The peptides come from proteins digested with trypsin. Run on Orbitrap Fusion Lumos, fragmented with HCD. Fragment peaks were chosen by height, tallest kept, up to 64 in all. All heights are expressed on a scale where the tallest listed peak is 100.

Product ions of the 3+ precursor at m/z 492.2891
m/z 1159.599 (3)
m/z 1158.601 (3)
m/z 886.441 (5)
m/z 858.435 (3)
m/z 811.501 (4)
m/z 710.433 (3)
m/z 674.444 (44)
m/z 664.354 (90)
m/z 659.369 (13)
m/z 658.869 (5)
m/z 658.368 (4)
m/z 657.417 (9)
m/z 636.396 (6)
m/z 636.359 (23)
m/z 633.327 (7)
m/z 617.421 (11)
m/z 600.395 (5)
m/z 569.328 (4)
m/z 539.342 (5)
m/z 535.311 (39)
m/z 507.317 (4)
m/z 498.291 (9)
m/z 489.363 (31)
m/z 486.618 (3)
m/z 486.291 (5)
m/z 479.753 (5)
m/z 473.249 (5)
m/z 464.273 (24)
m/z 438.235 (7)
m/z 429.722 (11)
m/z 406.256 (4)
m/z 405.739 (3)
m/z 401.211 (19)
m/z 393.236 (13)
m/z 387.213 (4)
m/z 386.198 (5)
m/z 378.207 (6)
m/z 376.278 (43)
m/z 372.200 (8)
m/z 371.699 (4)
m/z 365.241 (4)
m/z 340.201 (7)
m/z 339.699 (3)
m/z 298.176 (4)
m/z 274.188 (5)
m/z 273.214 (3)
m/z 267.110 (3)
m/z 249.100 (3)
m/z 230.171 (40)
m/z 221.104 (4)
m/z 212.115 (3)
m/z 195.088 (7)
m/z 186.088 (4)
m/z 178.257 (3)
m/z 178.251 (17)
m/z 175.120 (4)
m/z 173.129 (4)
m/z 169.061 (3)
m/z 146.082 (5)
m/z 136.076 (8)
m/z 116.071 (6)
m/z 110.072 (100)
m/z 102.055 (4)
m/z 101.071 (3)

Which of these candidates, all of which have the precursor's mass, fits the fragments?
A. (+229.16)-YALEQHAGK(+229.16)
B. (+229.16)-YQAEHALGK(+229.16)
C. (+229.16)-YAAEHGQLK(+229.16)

Answer: C
For the b and y ions, the match counts are 3 for A, 5 for B and 13 for C.

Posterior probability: 99%
Labelled peaks:
110.072  Imm-H
664.354  b4
674.444  y4
376.278  y1
230.171  tag ion
535.311  b3
489.363  y2
464.273  b2
636.359  a4
401.211  b5(2+)
393.236  b1
429.722  b6(2+)
617.421  y3
657.417  y4-17
136.076  Imm-Y
195.088  int(HG)
600.395  y3-17
507.317  a3
365.241  a1
186.088  int(GQ)
102.055  Imm-E
406.256  y5(2+)
811.501  y5
101.071  Imm-Q
249.100  int(EH-18)
267.110  int(EH)
486.618  precursor-17(3+)
858.435  b6